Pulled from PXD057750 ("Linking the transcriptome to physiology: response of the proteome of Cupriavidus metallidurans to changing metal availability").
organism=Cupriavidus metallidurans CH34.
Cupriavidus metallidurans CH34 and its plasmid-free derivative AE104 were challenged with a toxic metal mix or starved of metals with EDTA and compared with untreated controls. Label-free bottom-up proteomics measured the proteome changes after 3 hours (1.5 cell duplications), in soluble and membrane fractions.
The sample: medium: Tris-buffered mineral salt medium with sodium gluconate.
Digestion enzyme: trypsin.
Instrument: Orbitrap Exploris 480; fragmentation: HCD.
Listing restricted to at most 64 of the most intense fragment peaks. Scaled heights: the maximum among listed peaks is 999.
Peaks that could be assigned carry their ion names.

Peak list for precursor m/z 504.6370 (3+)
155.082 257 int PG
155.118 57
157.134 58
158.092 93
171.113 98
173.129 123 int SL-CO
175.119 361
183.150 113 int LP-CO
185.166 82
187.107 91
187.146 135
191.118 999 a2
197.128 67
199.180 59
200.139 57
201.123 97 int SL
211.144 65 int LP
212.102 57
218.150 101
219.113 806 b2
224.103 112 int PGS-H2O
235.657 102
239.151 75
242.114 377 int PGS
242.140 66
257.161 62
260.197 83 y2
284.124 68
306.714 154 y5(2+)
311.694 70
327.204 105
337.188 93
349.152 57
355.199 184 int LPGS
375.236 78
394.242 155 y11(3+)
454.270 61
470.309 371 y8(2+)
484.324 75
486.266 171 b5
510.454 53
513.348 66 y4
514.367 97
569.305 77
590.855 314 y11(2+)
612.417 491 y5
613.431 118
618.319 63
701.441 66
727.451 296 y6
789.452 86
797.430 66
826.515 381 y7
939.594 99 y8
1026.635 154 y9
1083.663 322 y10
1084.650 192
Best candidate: AFLPGSLVDVRPIK, probability 99%
Chemical formula: C71H118N18O18; Calculated mass: 1510.8871 Da; Mass error: +1.3 ppm; Bonds covered: 10 of 13; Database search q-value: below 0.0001; Taxon: Cupriavidus metallidurans; Precursor neutral mass: 1510.889 Da